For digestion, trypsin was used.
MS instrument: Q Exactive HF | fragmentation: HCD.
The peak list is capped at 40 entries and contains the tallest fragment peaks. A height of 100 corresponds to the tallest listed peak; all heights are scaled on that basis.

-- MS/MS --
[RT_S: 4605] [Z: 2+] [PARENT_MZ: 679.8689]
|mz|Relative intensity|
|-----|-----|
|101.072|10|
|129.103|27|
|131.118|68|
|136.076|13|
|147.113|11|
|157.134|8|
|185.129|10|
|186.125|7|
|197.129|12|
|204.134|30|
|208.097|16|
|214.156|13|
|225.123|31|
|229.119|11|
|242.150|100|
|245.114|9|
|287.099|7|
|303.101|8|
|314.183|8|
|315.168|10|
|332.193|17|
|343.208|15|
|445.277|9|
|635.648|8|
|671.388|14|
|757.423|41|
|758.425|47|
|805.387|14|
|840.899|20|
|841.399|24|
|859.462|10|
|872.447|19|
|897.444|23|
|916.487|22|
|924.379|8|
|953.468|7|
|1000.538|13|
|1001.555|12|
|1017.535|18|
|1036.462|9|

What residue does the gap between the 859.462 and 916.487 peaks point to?
That is a gap of 57.025, so it matches glycine (G) (residue mass 57.021).

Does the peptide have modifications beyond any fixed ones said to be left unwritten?
Negative.

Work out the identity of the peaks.
- y8, 758.425
- y10, 916.487
- y11, 1017.535
- y3, 343.208
- y7, 671.388
- b2, 229.119
- y9, 859.462

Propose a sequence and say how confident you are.
#1 LDLTGTSGTAVPAR, confident
Probably mixed in: LQIASDENYKDPTNLQGK, 3+, precursor 678.68. Ions: y1 147.113, y2 204.134, b2 242.150, y3 332.193, y4 445.277, y7 757.423, y8 872.447, y9 1000.538